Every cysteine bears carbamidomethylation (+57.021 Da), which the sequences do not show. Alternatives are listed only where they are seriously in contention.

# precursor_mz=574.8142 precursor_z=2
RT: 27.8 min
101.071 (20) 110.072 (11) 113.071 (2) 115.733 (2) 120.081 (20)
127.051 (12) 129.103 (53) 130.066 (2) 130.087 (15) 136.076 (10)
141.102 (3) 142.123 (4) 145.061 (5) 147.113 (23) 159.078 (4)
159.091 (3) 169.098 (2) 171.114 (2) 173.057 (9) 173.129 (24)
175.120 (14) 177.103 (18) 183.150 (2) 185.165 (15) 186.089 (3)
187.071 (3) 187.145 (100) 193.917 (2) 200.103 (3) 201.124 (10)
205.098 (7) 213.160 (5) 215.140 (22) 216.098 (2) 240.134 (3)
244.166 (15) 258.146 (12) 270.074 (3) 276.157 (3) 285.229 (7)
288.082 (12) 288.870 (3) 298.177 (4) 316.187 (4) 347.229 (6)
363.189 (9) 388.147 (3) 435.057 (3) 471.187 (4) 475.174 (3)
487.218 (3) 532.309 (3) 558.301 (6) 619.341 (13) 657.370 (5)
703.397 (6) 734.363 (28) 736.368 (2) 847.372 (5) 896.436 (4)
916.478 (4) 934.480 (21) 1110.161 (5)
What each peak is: 147.113 -> y1 +K | 347.229 -> y3 +TV | 532.309 -> y5 +GQ | 619.341 -> y6 +S | 734.363 -> y7 +D | 934.480 -> y9 +TV | 215.140 -> b2 +TL | 316.187 -> b3 +T | 129.103 -> y1-H2O | 130.087 -> y1-NH3 | 258.146 -> y5-NH3++ | 916.478 -> y9-H2O | 298.177 -> b3-H2O | 187.145 -> a2 | 127.051 -> internal-SG-H2O | 145.061 -> internal-SG | 173.129 -> internal-TV-CO | 186.089 -> internal-GQ | 201.124 -> internal-TV | 388.147 -> internal-DSGQ | 101.071 -> Imm-Q
Putative peptide: TLTVDSGQTVK
Conf.: near certain, 99%
Chemical formula: C48H85N13O19; Precursor error: +4.7 ppm; Intensity explained: 61%; Cleavages seen: 7 of 10

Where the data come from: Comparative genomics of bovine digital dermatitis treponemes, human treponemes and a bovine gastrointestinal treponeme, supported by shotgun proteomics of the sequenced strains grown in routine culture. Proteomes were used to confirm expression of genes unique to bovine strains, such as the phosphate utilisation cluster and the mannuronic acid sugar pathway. Experimental condition: material: cell pellet. Peptides were generated by digestion with trypsin. The spectra were recorded on Q Exactive.